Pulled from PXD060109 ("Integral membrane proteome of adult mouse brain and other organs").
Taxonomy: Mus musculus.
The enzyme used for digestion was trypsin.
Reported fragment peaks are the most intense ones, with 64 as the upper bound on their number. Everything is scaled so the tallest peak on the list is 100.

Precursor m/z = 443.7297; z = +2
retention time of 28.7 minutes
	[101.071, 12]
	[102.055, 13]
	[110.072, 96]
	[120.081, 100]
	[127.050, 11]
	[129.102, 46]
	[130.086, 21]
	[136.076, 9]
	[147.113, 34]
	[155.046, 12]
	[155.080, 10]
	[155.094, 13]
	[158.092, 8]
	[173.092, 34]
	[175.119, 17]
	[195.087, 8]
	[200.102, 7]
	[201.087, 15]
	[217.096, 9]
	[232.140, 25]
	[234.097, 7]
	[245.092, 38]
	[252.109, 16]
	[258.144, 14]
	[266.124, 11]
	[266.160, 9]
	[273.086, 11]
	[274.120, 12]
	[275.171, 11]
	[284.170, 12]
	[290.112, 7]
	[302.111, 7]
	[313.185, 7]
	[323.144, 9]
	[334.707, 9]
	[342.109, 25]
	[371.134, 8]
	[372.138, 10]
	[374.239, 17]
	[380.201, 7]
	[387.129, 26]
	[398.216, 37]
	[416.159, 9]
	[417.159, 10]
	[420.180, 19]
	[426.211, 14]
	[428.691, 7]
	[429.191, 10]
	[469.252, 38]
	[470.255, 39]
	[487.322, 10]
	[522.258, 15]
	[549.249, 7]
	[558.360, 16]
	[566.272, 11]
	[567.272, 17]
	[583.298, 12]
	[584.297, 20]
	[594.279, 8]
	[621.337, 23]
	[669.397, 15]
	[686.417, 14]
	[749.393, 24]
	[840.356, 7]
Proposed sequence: HQVFAER, 99%
Monoisotopic mass: 885.4457 Da; Intensity explained: 30%; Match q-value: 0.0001; Protein's organism: Mus musculus; Residues whose order the peaks leave open: F4-A5
Matched peaks:
| m/z | ion |
|---|---|
| 175.119 | y(1) |
| 522.258 | y(4) |
| 621.337 | y(5) |
| 749.393 | y(6) |
| 266.124 | b(2) |
| 583.298 | b(5) |
| 158.092 | y(1)-NH3 |
| 566.272 | b(5)-NH3 |
| 101.071 | Imm-Q |
| 102.055 | Imm-E |
| 110.072 | Imm-H |
| 120.081 | Imm-F |